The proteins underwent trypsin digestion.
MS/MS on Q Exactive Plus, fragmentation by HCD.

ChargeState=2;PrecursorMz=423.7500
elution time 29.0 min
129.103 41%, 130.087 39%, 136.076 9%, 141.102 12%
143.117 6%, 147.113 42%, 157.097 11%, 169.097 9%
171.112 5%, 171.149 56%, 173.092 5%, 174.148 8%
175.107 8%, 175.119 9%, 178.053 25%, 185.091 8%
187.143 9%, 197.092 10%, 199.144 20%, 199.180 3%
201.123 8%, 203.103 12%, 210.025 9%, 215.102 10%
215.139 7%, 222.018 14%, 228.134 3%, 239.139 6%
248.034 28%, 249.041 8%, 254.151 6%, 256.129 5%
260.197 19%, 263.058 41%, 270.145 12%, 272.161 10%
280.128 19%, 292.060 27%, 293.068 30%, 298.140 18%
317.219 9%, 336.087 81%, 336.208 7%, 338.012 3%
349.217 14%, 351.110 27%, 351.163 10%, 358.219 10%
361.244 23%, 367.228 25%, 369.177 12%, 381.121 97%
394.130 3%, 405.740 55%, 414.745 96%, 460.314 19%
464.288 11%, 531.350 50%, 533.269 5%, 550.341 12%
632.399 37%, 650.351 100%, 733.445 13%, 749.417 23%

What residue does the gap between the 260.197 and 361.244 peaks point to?
Gap of 101.047 observed, consistent with residue mass 101.048 for threonine (T).

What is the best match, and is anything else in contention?
[Acetyl]-ATTAVTLK - 99%

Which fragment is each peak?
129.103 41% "y1-18", 130.087 39% "y1-17", 136.076 9% "none", 141.102 12% "none"
143.117 6% "none", 147.113 42% "y1", 157.097 11% "none", 169.097 9% "none"
171.112 5% "none", 171.149 56% "none", 173.092 5% "none", 174.148 8% "none"
175.107 8% "none", 175.119 9% "none", 178.053 25% "none", 185.091 8% "none"
187.143 9% "none", 197.092 10% "b2-18", 199.144 20% "none", 199.180 3% "none"
201.123 8% "none", 203.103 12% "none", 210.025 9% "none", 215.102 10% "b2"
215.139 7% "none", 222.018 14% "none", 228.134 3% "none", 239.139 6% "none"
248.034 28% "none", 249.041 8% "none", 254.151 6% "internal TAV-18", 256.129 5% "none"
260.197 19% "y2", 263.058 41% "none", 270.145 12% "none", 272.161 10% "internal TAV"
280.128 19% "none", 292.060 27% "none", 293.068 30% "none", 298.140 18% "b3-18"
317.219 9% "none", 336.087 81% "none", 336.208 7% "none", 338.012 3% "none"
349.217 14% "none", 351.110 27% "none", 351.163 10% "none", 358.219 10% "y7-18^2"
361.244 23% "y3", 367.228 25% "y7^2", 369.177 12% "b4-18", 381.121 97% "none"
394.130 3% "none", 405.740 55% "none", 414.745 96% "parent-18^2", 460.314 19% "y4"
464.288 11% "none", 531.350 50% "y5", 533.269 5% "none", 550.341 12% "none"
632.399 37% "y6", 650.351 100% "none", 733.445 13% "y7", 749.417 23% "none"
Likely interfering peptide: VVGEFGLK (2+, m/z 424.75): b2 199.144, y3 317.219, y4 464.288, y6 650.351, y7 749.417